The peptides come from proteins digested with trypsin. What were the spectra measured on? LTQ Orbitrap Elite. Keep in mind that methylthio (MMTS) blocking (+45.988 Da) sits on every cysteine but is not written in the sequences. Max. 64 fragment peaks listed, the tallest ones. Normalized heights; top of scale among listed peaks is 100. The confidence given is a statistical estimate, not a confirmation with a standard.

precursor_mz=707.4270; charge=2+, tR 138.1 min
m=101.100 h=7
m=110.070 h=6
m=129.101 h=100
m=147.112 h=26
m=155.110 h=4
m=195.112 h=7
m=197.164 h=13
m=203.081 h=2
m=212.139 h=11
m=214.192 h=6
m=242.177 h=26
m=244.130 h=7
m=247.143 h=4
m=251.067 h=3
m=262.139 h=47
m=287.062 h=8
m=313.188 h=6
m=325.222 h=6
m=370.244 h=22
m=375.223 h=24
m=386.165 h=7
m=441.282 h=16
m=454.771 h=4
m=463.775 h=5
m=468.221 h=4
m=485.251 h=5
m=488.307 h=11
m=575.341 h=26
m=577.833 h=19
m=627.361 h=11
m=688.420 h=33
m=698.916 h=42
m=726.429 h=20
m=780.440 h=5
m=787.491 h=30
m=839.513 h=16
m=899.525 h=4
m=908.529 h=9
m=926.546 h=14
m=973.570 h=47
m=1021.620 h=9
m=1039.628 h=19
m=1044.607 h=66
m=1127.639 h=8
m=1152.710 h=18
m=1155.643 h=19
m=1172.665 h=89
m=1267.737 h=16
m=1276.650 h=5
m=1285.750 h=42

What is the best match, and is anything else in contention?
KIQAWVLSLLDK
Estimated probability: 99%
Also possible: -

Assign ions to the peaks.
147.112 is y1 | 262.139 is y2 | 375.223 is y3 | 488.307 is y4 | 575.341 is y5 | 688.420 is y6 | 787.491 is y7 | 973.570 is y8 | 1044.607 is y9 | 1172.665 is y10 | 1285.750 is y11 | 370.244 is b3 | 441.282 is b4 | 627.361 is b5 | 726.429 is b6 | 839.513 is b7 | 926.546 is b8 | 463.775 is b8²⁺ | 1039.628 is b9 | 1152.710 is b10 | 1267.737 is b11 | 129.101 is y1-H2O | 244.130 is y2-H2O | 1155.643 is y10-NH3 | 577.833 is y10-H2O²⁺ | 908.529 is b8-H2O | 454.771 is b8-H2O²⁺ | 1021.620 is b9-H2O | 214.192 is a2 | 698.916 is prec-NH3²⁺ | 313.188 is internal-IQA | 485.251 is internal-QAWV